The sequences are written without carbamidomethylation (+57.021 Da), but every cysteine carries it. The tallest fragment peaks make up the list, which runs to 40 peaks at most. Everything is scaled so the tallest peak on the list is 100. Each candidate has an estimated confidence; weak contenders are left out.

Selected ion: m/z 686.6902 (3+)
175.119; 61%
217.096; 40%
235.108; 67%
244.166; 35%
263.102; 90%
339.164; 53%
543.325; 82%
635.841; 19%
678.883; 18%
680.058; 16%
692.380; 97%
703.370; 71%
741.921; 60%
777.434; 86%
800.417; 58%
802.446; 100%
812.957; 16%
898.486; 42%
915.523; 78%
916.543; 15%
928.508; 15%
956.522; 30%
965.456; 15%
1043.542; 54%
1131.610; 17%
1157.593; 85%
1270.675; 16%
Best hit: FDGNAAVLLNN(deam)KQEPIGTR
Confidence in the match: fairly high, 85%
Not ruled out: FDGNAAVLLN(deam)NKQEPIGTR [very low, 10%]
Positional isomers that this scan does not fully resolve.
PTMs: deamidation on N11
Molecular formula: C89H144N26O30
Calculated mass: 2057.0542 Da
Precursor mass error: -2.6 ppm
Intensity explained: 63%
Bonds covered: 12 of 18
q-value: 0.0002
Observed mass: 2057.049 Da
Order not shown by the fragments: F1-D2, G3-N4, Q13-E14, P15-T18
Annotated peaks (best match):
m/z 175.119: y1
m/z 235.108: a2
m/z 263.102: b2
m/z 543.325: y5
m/z 635.841: y11++
m/z 692.380: y12++
m/z 741.921: y13++
m/z 777.434: y14++
m/z 800.417: y7
m/z 812.957: y15++
m/z 898.486: y17++
m/z 928.508: y8
m/z 1043.542: y9
m/z 1157.593: y10
m/z 1270.675: y11

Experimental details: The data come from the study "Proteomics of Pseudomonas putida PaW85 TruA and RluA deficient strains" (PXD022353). The sample material stems from Pseudomonas putida KT2440. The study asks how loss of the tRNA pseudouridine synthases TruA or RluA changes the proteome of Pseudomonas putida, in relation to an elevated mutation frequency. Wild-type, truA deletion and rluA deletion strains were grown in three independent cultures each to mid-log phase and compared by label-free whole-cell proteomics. Sample conditions: strain: PaW85 (KT2440 isogenic); material: whole cells; genotype: rluA deletion; medium: M9 glucose + casamino acids; time: mid-log phase. The proteins underwent trypsin digestion. Instrument for these spectra: LTQ Orbitrap XL.